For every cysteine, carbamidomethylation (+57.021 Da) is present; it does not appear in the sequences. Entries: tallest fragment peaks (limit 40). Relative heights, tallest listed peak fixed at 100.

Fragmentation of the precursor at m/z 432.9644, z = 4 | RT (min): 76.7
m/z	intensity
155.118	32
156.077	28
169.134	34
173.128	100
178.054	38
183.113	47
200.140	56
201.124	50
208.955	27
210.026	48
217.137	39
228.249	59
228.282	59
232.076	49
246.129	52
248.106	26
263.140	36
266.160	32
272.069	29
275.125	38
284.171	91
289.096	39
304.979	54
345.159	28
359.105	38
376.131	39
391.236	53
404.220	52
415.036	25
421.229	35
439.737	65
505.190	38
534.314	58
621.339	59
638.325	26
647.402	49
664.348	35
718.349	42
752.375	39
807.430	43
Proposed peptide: QCSFTNIACLLHHK
Estimated confidence: 0.99
Mods: only the fixed ones; Monoisotopic mass: 1727.8236 Da; Matched intensity: 36%; Order not shown by the fragments: Q1-C2, F4-I7, H13-K14
Ions assigned: y2-H2O = 266.160; b2-NH3 = 272.069; y2 = 284.171; b2 = 289.096; internal-IAC = 345.159; b3-NH3 = 359.105; b3 = 376.131; y6 2+ = 404.220; y3 = 421.229; y7 2+ = 439.737; b4-H2O = 505.190; y4 = 534.314; y5 = 647.402; y6 = 807.430

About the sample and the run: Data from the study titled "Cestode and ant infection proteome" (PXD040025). The material is from Temnothorax nylanderi. The study asks how the cestode Anomotaenia brevis changes its ant intermediate host Temnothorax nylanderi, which lives longer and changes behaviour and colour when infected. Haemolymph proteomes of infected ants and uninfected ants were compared to find parasite-secreted proteins and shifts in host proteins. The peptides come from proteins digested with trypsin. Tandem mass spectra were obtained on Q Exactive HF by means of HCD fragmentation.